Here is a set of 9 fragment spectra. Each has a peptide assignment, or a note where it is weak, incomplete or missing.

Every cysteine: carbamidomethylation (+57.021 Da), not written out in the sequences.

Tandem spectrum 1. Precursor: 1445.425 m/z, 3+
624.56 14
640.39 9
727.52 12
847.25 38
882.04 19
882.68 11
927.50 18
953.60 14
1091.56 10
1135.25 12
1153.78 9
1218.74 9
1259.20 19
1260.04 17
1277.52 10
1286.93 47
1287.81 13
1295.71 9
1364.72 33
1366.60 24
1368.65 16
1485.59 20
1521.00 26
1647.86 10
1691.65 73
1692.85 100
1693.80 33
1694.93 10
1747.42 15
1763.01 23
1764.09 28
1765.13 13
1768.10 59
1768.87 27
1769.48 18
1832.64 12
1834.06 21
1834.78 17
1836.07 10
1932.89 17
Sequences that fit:
  DLLQTTARPVPESKNETALLQTASVQGAGLINAYSM[Oxidation]VHYK as its M+3 isotope 50%
  something else 50%
Interpreted peaks:
624.56 14 unassigned
640.39 9 unassigned
727.52 12 unassigned
847.25 38 unassigned
882.04 19 unassigned
882.68 11 unassigned
927.50 18 y(17)++
953.60 14 unassigned
1091.56 10 unassigned
1135.25 12 unassigned
1153.78 9 b(21)++
1218.74 9 unassigned
1259.20 19 unassigned
1260.04 17 unassigned
1277.52 10 unassigned
1286.93 47 unassigned
1287.81 13 unassigned
1295.71 9 b(37)+++
1364.72 33 unassigned
1366.60 24 unassigned
1368.65 16 y(38)+++
1485.59 20 unassigned
1521.00 26 unassigned
1647.86 10 unassigned
1691.65 73 unassigned
1692.85 100 unassigned
1693.80 33 unassigned
1694.93 10 unassigned
1747.42 15 unassigned
1763.01 23 b(16)-NH3
1764.09 28 b(16)-NH3 isotope
1765.13 13 unassigned
1768.10 59 unassigned
1768.87 27 unassigned
1769.48 18 unassigned
1832.64 12 unassigned
1834.06 21 unassigned
1834.78 17 unassigned
1836.07 10 unassigned
1932.89 17 unassigned

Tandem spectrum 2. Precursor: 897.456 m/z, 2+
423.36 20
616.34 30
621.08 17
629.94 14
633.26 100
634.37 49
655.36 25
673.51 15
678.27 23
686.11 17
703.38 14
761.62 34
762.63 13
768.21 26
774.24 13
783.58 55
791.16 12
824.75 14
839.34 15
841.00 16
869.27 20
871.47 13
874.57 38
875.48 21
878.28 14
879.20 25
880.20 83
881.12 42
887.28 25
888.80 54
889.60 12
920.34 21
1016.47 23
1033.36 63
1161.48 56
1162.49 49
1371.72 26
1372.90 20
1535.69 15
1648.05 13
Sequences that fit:
  NNGPLDGTEIPQLYLK with a sodium ion in place of a proton (+21.982 Da) (unlocalised) 40%
  something else 60%
Interpreted peaks:
423.36 20 y(3)
616.34 30 b(6)-NH3
621.08 17 unassigned
629.94 14 unassigned
633.26 100 b(6)
634.37 49 b(6) isotope
655.36 25 unassigned
673.51 15 unassigned
678.27 23 unassigned
686.11 17 unassigned
703.38 14 unassigned
761.62 34 y(6)
762.63 13 y(6) isotope
768.21 26 unassigned
774.24 13 b(8)-NH3
783.58 55 y(14)++
791.16 12 b(8)
824.75 14 unassigned
839.34 15 unassigned
841.00 16 unassigned
869.27 20 unassigned
871.47 13 unassigned
874.57 38 y(7)
875.48 21 y(7) isotope
878.28 14 unassigned
879.20 25 unassigned
880.20 83 unassigned
881.12 42 unassigned
887.28 25 unassigned
888.80 54 precursor-H2O++
889.60 12 unassigned
920.34 21 b(9)
1016.47 23 b(10)-NH3
1033.36 63 b(10)
1161.48 56 y(10)
1162.49 49 y(10) isotope
1371.72 26 b(13)
1372.90 20 b(13) isotope
1535.69 15 unassigned
1648.05 13 b(15)

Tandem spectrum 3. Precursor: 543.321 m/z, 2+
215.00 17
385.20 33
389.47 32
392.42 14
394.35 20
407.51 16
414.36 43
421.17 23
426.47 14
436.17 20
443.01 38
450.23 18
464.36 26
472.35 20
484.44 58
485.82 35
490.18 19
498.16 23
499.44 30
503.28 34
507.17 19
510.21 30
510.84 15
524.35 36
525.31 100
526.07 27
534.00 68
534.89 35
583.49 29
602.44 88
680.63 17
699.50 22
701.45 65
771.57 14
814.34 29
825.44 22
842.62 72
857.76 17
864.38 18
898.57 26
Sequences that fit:
  GTILVVNGANK 99%
PTMs: none | Monoisotopic mass: 1084.6241 Da | Taxon: Serendipita vermifera | Specificity: one end was not made by the enzyme
Interpreted peaks:
215.00 17 unassigned
385.20 33 b(4)
389.47 32 y(4)
392.42 14 unassigned
394.35 20 unassigned
407.51 16 unassigned
414.36 43 unassigned
421.17 23 unassigned
426.47 14 unassigned
436.17 20 unassigned
443.01 38 unassigned
450.23 18 unassigned
464.36 26 y(9)++
472.35 20 unassigned
484.44 58 b(5)
485.82 35 unassigned
490.18 19 unassigned
498.16 23 unassigned
499.44 30 unassigned
503.28 34 y(5)
507.17 19 unassigned
510.21 30 unassigned
510.84 15 unassigned
524.35 36 unassigned
525.31 100 unassigned
526.07 27 unassigned
534.00 68 precursor-H2O++
534.89 35 unassigned
583.49 29 b(6)
602.44 88 y(6)
680.63 17 unassigned
699.50 22 unassigned
701.45 65 y(7)
771.57 14 unassigned
814.34 29 y(8)
825.44 22 b(9)
842.62 72 unassigned
857.76 17 unassigned
864.38 18 unassigned
898.57 26 unassigned

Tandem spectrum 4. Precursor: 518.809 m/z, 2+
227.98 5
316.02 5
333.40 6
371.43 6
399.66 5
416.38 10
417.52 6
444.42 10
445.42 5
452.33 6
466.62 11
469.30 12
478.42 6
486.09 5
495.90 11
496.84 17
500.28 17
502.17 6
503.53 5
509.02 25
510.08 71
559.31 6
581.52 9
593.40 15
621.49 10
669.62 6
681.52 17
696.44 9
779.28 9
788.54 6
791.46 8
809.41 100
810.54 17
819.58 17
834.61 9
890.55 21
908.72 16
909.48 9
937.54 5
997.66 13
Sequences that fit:
  VKIDDLIAK, carrying a sodium ion in place of a proton (+21.982 Da) at an undetermined site 90%
Taxon: Serendipita vermifera
Interpreted peaks:
227.98 5 unassigned
316.02 5 unassigned
333.40 6 unassigned
371.43 6 unassigned
399.66 5 unassigned
416.38 10 unassigned
417.52 6 unassigned
444.42 10 y(4)
445.42 5 unassigned
452.33 6 unassigned
466.62 11 unassigned
469.30 12 y(8)++
478.42 6 b(4)
486.09 5 unassigned
495.90 11 unassigned
496.84 17 unassigned
500.28 17 unassigned
502.17 6 unassigned
503.53 5 unassigned
509.02 25 unassigned
510.08 71 precursor-H2O++
559.31 6 y(5)
581.52 9 unassigned
593.40 15 b(5)
621.49 10 unassigned
669.62 6 unassigned
681.52 17 unassigned
696.44 9 y(6)
779.28 9 unassigned
788.54 6 unassigned
791.46 8 y(7)-H2O
809.41 100 y(7)
810.54 17 y(7) isotope
819.58 17 b(7)
834.61 9 unassigned
890.55 21 b(8)
908.72 16 unassigned
909.48 9 unassigned
937.54 5 y(8)
997.66 13 unassigned

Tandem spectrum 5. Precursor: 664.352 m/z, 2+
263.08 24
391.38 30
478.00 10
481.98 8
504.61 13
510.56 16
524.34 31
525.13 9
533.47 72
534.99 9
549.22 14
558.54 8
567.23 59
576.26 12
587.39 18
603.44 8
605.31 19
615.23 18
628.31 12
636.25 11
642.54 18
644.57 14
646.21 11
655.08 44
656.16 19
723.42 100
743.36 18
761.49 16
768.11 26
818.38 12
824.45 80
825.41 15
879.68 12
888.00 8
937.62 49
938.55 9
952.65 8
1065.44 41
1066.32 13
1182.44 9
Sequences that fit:
  YVQITGVGDFTK 99%
PTMs: none | Monoisotopic mass: 1326.6820 Da | Taxon: Serendipita vermifera | Specificity: one end was not made by the enzyme
Interpreted peaks:
263.08 24 b(2)
391.38 30 b(3)
478.00 10 unassigned
481.98 8 unassigned
504.61 13 unassigned
510.56 16 unassigned
524.34 31 y(10)-H2O++
525.13 9 unassigned
533.47 72 y(10)++
534.99 9 unassigned
549.22 14 y(5)-H2O
558.54 8 unassigned
567.23 59 y(5)
576.26 12 unassigned
587.39 18 b(5)-H2O
603.44 8 unassigned
605.31 19 b(5)
615.23 18 unassigned
628.31 12 unassigned
636.25 11 unassigned
642.54 18 unassigned
644.57 14 unassigned
646.21 11 unassigned
655.08 44 precursor-H2O++
656.16 19 unassigned
723.42 100 y(7)
743.36 18 b(7)-H2O
761.49 16 b(7)
768.11 26 unassigned
818.38 12 b(8)
824.45 80 y(8)
825.41 15 y(8) isotope
879.68 12 unassigned
888.00 8 unassigned
937.62 49 y(9)
938.55 9 y(9) isotope
952.65 8 unassigned
1065.44 41 y(10)
1066.32 13 y(10) isotope
1182.44 9 unassigned

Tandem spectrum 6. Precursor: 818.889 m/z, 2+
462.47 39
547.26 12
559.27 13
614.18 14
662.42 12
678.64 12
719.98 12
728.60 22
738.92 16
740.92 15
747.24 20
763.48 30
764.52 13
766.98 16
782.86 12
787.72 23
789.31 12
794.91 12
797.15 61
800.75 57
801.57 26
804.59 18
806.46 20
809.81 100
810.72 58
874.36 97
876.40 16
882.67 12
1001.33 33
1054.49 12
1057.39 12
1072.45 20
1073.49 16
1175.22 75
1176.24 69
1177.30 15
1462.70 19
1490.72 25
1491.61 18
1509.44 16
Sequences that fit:
  SGSGYIATDSVDTTLK with a sodium ion in place of a proton (+21.982 Da) (unlocalised) 40%
  something else 60%
Interpreted peaks:
462.47 39 y(4)
547.26 12 b(6)-H2O
559.27 13 y(5)-H2O
614.18 14 unassigned
662.42 12 unassigned
678.64 12 unassigned
719.98 12 unassigned
728.60 22 unassigned
738.92 16 unassigned
740.92 15 unassigned
747.24 20 y(14)++
763.48 30 y(7)
764.52 13 y(7) isotope
766.98 16 unassigned
782.86 12 unassigned
787.72 23 unassigned
789.31 12 unassigned
794.91 12 unassigned
797.15 61 unassigned
800.75 57 unassigned
801.57 26 unassigned
804.59 18 unassigned
806.46 20 unassigned
809.81 100 precursor-H2O++
810.72 58 unassigned
874.36 97 b(9)
876.40 16 unassigned
882.67 12 unassigned
1001.33 33 y(9)
1054.49 12 y(10)-H2O
1057.39 12 unassigned
1072.45 20 y(10)
1073.49 16 y(10) isotope
1175.22 75 b(12)
1176.24 69 b(12) isotope
1177.30 15 unassigned
1462.70 19 a(15)
1490.72 25 b(15)
1491.61 18 b(15) isotope
1509.44 16 unassigned

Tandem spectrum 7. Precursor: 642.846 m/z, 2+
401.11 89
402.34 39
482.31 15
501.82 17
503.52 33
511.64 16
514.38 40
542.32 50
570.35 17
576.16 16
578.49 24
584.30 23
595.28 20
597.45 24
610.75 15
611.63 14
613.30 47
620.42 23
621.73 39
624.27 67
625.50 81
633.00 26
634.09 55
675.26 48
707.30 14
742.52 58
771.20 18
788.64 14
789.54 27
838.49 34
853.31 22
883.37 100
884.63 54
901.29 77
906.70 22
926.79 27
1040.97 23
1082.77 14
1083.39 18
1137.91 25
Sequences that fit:
  IEDLAVEIPER as its M+1 isotope 30%
  something else 70%
Interpreted peaks:
401.11 89 y(3)
402.34 39 unassigned
482.31 15 unassigned
501.82 17 unassigned
503.52 33 unassigned
511.64 16 unassigned
514.38 40 y(4)
542.32 50 b(5)
570.35 17 unassigned
576.16 16 unassigned
578.49 24 unassigned
584.30 23 unassigned
595.28 20 unassigned
597.45 24 unassigned
610.75 15 unassigned
611.63 14 unassigned
613.30 47 unassigned
620.42 23 unassigned
621.73 39 unassigned
624.27 67 unassigned
625.50 81 unassigned
633.00 26 unassigned
634.09 55 unassigned
675.26 48 unassigned
707.30 14 unassigned
742.52 58 y(6)
771.20 18 unassigned
788.64 14 unassigned
789.54 27 unassigned
838.49 34 unassigned
853.31 22 unassigned
883.37 100 b(8)
884.63 54 unassigned
901.29 77 unassigned
906.70 22 unassigned
926.79 27 y(8)
1040.97 23 unassigned
1082.77 14 unassigned
1083.39 18 unassigned
1137.91 25 unassigned

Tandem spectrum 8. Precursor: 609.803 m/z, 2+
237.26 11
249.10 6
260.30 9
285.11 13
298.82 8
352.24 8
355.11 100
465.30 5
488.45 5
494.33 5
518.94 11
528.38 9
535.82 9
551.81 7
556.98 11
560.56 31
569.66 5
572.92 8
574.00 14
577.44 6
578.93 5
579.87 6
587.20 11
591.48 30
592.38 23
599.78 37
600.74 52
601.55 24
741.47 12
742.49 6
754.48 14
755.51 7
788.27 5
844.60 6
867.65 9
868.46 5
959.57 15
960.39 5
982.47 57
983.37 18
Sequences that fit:
  VHN[Deamidated]ITYDDIK 98%
PTMs: deamidation on N3 | Monoisotopic mass: 1217.5928 Da | Taxon: Serendipita vermifera
Interpreted peaks:
237.26 11 b(2)
249.10 6 unassigned
260.30 9 y(2)
285.11 13 unassigned
298.82 8 unassigned
352.24 8 b(3)
355.11 100 unassigned
465.30 5 b(4)
488.45 5 unassigned
494.33 5 unassigned
518.94 11 unassigned
528.38 9 unassigned
535.82 9 unassigned
551.81 7 unassigned
556.98 11 unassigned
560.56 31 y(9)++
569.66 5 unassigned
572.92 8 unassigned
574.00 14 unassigned
577.44 6 unassigned
578.93 5 unassigned
579.87 6 unassigned
587.20 11 unassigned
591.48 30 unassigned
592.38 23 unassigned
599.78 37 unassigned
600.74 52 precursor-H2O++
601.55 24 unassigned
741.47 12 unassigned
742.49 6 unassigned
754.48 14 y(6)
755.51 7 y(6) isotope
788.27 5 unassigned
844.60 6 b(7)
867.65 9 y(7)
868.46 5 y(7) isotope
959.57 15 b(8)
960.39 5 b(8) isotope
982.47 57 y(8)
983.37 18 y(8) isotope

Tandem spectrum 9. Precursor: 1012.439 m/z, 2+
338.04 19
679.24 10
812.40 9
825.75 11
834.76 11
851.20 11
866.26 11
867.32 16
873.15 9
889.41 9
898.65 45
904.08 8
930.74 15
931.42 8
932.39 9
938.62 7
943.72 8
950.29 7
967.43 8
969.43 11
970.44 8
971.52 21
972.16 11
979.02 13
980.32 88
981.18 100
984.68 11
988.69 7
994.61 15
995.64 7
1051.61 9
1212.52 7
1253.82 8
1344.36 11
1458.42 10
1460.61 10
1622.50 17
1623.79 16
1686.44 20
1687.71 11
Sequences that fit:
  LDSELKNM[Oxidation]QDMVEDYR plus a sodium ion in place of a proton (+21.982 Da), site not determined 25%
  something else 75%
Interpreted peaks:
338.04 19 b(3) or y(2)
679.24 10 unassigned
812.40 9 y(6)
825.75 11 unassigned
834.76 11 y(13)-H2O++ or b(14)-H2O++
851.20 11 unassigned
866.26 11 unassigned
867.32 16 unassigned
873.15 9 unassigned
889.41 9 unassigned
898.65 45 unassigned
904.08 8 unassigned
930.74 15 unassigned
931.42 8 unassigned
932.39 9 unassigned
938.62 7 unassigned
943.72 8 unassigned
950.29 7 unassigned
967.43 8 unassigned
969.43 11 b(8)
970.44 8 b(8) isotope
971.52 21 unassigned
972.16 11 unassigned
979.02 13 unassigned
980.32 88 unassigned
981.18 100 unassigned
984.68 11 unassigned
988.69 7 unassigned
994.61 15 unassigned
995.64 7 unassigned
1051.61 9 unassigned
1212.52 7 b(10)
1253.82 8 unassigned
1344.36 11 unassigned
1458.42 10 unassigned
1460.61 10 unassigned
1622.50 17 unassigned
1623.79 16 unassigned
1686.44 20 b(14) or y(13)
1687.71 11 unassigned

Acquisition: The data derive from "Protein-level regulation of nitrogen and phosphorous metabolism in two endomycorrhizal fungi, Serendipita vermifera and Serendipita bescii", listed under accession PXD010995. Organism(s): Serendipita vermifera MAFF 305830. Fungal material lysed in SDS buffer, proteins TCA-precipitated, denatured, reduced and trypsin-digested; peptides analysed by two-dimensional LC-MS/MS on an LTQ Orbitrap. For digestion, trypsin was used. MS2 resolution: low (0.5 m/z tolerance).